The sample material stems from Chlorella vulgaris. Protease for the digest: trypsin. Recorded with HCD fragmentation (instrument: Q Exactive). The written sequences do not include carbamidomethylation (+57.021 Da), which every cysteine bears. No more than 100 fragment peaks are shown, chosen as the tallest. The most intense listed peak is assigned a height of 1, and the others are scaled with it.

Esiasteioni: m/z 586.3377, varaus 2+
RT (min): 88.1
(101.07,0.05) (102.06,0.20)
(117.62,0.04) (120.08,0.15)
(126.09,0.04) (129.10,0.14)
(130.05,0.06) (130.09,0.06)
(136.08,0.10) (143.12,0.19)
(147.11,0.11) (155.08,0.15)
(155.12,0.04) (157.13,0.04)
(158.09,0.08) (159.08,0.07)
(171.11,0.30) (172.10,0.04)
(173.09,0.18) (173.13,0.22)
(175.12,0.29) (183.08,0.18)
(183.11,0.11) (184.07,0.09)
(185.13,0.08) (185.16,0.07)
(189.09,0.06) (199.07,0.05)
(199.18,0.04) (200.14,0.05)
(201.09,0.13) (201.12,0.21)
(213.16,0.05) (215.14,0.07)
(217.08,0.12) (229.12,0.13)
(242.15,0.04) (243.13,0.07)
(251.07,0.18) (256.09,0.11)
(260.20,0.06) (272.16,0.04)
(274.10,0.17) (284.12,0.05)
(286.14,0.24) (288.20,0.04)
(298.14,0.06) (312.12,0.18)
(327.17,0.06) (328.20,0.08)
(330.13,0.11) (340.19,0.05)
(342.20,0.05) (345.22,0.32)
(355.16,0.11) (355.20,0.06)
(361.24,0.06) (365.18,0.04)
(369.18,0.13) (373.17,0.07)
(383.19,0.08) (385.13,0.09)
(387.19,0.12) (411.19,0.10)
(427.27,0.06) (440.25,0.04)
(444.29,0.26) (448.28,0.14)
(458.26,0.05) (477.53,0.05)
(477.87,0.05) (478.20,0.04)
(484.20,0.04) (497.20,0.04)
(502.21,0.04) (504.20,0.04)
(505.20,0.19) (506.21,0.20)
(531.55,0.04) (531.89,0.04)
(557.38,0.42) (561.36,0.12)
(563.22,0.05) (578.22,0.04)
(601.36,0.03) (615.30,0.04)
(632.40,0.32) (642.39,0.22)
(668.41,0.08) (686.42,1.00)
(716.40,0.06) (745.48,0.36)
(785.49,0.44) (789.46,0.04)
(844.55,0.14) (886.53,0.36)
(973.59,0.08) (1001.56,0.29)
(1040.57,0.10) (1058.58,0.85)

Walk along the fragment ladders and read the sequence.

Taking the precursor at m/z 586.3377 with its charge of 2+, we get a neutral mass of 1170.661 Da.

From a start of water plus a proton (19.018), the y ions read from the C-terminal end:
y1 175.12: +156.10 = R
y2 288.20: +113.08 = L/I
y3 345.22: +57.02 = G
y4 444.29: +99.07 = V
y5 557.38: +113.09 = L/I
y6 686.42: +129.04 = E
y7 785.49: +99.07 = V
y8 886.53: +101.04 = T
y9 1001.56: +115.03 = D
y10 1058.58: +57.02 = G
MH+ minus the last y ion: 113.09 = L/I

Take a proton (1.007) as the start and read the b series from the N-terminus:
b2 171.11: +170.10 = a gap that could be A + V, or G + L/I
b3 286.14: +115.03 = D
b4 387.19: +101.05 = T
b6 615.30: +228.11 = a gap that could be D + L/I, or E + V, or M + P

We match the spectrum to IGDTVELVGLR, calculated mass 1170.661 Da. These steps cannot tell L from I.

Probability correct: 99%
Interpreted peaks: y6 = 686.42, y10 = 1058.58, y7 = 785.49, y5 = 557.38, y8 = 886.53, y3 = 345.22, b2 = 171.11, y9 = 1001.56, y1 = 175.12, y4 = 444.29, b3 = 286.14, internal-TV-CO = 173.13, internal-TV = 201.12, immonium E = 102.06, a2 = 143.12, internal-GDT = 274.10, internal-VE = 229.12, b4-H2O = 369.18, b4 = 387.19, internal-DT = 217.08, internal-GDT-H2O = 256.09, internal-TV-H2O = 183.11, y10-H2O = 1040.57, y1-NH3 = 158.09, y6-H2O = 668.41, y3-NH3 = 328.20, internal-LV-CO = 185.16, internal-GDTV = 373.17, internal-EL = 243.13, internal-EL-CO = 215.14, internal-DT-CO = 189.09, y4-NH3 = 427.27, internal-LV = 213.16, internal-VEL = 342.20, internal-DT-H2O = 199.07, b6 = 615.30, y2 = 288.20